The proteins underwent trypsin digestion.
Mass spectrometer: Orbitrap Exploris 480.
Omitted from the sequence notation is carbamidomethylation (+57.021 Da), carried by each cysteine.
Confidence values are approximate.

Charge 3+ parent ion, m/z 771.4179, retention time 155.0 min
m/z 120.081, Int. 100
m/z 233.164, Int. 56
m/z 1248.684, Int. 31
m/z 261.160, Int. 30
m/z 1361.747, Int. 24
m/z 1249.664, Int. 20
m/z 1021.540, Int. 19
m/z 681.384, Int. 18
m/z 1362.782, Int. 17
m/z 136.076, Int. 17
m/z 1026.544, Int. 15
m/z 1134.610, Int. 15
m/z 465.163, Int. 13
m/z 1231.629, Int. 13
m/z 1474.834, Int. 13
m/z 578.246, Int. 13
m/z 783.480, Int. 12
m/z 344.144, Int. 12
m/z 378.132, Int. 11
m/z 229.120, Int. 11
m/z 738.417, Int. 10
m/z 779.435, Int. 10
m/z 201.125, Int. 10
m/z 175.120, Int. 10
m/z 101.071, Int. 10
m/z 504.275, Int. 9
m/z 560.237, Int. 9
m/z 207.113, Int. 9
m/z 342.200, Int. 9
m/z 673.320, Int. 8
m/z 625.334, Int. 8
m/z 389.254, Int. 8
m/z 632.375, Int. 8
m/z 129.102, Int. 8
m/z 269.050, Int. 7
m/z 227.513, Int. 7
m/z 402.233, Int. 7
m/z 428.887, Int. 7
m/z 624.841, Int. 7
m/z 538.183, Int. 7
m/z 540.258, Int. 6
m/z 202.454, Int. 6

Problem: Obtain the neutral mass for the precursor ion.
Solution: The expression (m/z − 1.00728) × 3 evaluates to 2311.232 Da.

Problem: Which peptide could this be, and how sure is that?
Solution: FLSFDDLLLNLNQFKDTIR (confidence 99%)

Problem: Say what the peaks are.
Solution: 175.120 [y1]; 389.254 [y3]; 504.275 [y4]; 632.375 [y5]; 779.435 [y6]; 1021.540 [y8]; 1134.610 [y9]; 1248.684 [y10]; 624.841 [y10²⁺]; 1361.747 [y11]; 681.384 [y11²⁺]; 1474.834 [y12]; 1026.544 [y17²⁺]; 261.160 [b2]; 1231.629 [y10-NH3]; 233.164 [a2]; 201.125 [int LS]; 229.120 [int DL]; 344.144 [int DDL]; 378.132 [int FDD]; 465.163 [int SFDD]; 101.071 [imm(Q)]; 120.081 [imm(F)]